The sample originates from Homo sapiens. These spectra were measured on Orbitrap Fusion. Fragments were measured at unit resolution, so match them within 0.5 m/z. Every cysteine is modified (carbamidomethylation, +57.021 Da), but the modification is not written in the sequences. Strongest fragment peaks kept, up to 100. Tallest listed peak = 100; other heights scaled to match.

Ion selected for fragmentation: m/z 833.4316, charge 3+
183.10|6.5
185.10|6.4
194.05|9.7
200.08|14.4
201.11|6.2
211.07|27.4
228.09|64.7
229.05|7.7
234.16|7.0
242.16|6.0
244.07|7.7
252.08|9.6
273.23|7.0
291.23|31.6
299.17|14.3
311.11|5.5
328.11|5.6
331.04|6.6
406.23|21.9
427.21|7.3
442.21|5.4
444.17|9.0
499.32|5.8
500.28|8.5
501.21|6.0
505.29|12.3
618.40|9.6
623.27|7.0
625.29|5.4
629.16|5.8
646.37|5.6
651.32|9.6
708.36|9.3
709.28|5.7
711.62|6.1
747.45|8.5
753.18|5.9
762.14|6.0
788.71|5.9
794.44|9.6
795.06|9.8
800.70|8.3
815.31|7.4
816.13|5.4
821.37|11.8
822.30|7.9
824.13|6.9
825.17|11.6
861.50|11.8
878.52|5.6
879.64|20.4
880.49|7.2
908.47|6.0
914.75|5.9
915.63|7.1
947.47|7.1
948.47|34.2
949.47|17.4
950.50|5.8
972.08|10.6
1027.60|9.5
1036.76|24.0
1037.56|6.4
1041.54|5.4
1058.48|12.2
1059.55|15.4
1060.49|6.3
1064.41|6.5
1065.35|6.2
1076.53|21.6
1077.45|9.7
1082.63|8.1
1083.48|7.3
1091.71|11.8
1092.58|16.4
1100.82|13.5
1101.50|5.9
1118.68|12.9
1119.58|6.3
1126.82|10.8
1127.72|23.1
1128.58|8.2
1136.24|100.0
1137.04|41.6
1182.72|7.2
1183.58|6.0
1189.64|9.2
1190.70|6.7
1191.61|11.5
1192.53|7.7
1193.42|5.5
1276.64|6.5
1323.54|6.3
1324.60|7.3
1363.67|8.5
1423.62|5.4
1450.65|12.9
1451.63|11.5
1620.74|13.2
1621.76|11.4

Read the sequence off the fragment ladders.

Converting the precursor at m/z 833.4316 (3+) to neutral mass gives 2497.273 Da.

y series read C-terminus first; origin at water plus a proton (19.018):
y? 291.23: +272.21 = a gap (residues unknown)
y? 406.23: +115.00 = D
y? 505.29: +99.06 = V
y? 618.40: +113.11 = L/I
y? 747.45: +129.05 = E
y? 861.50: +114.05 = N
y? 948.47: +86.97 = S
y? 1076.53: +128.06 = K/Q
y? 1189.64: +113.11 = L/I
y? 1276.64: +87.00 = S
y? 1363.67: +87.03 = S
y? 1450.65: +86.98 = S
MH+ minus the last y ion: 1047.63 = a gap (residues unknown)

b ladder, read from the N-terminal end, beginning with a proton (1.007):
b2 228.09: +227.08 = a gap that may be A + R, or K/Q + V, or L/I + N (this step gives no order)
b3 299.17: +71.08 = A
b4 427.21: +128.04 = K/Q
b? 878.52: +451.31 = a gap (residues unknown)

Joining the ladders at b 878.52 and y 1450.65: 170.12 = a gap that may be A + V, or G + L/I (this step gives no order)

Putting the steps together: <227.08>A(K/Q)<451.31><170.12>SSSL(K/Q)SNELVD<272.21>. This is not a full sequence. L is written for L/I.

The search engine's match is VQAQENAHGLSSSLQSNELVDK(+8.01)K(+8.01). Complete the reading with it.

Gap 227.08 -> VQ (227.127)
Gap 451.31 -> ENAH (451.182)
Gap 170.12 -> GL (170.106)
Gap 272.21 -> K(+8.01)K(+8.01) (272.218)
The whole peptide comes to 2497.274 Da, against 2497.273 measured.

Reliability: 99%
Peak labels: {"291.23": "y2 +K(+8.01)K(+8.01)", "406.23": "y3 +D", "505.29": "y4 +V", "618.40": "y5 +L", "747.45": "y6 +E", "861.50": "y7 +N", "948.47": "y8 +S", "1076.53": "y9 +Q", "1189.64": "y10 +L", "1276.64": "y11 +S", "1363.67": "y12 +S", "1450.65": "y13 +S", "879.64": "y16^2 +HGL", "972.08": "y18^2 +NA", "1036.76": "y19^2 +E", "1100.82": "y20^2 +Q", "1136.24": "y21^2 +A", "800.70": "y22^3 +Q", "228.09": "b2 +VQ", "299.17": "b3 +A", "427.21": "b4 +Q", "878.52": "b8", "273.23": "y2-H2O", "1058.48": "y9-H2O", "1059.55": "y9-NH3", "1027.60": "y19-H2O^2", "1091.71": "y20-H2O^2", "211.07": "b2-NH3", "646.37": "b13-H2O^2", "200.08": "a2", "1620.74": "y15 or b16-NH3", "949.47": "y8 iso1", "1060.49": "y9-NH3 iso1", "1077.45": "y9 iso1", "1190.70": "y10 iso1", "1451.63": "y13 iso1"}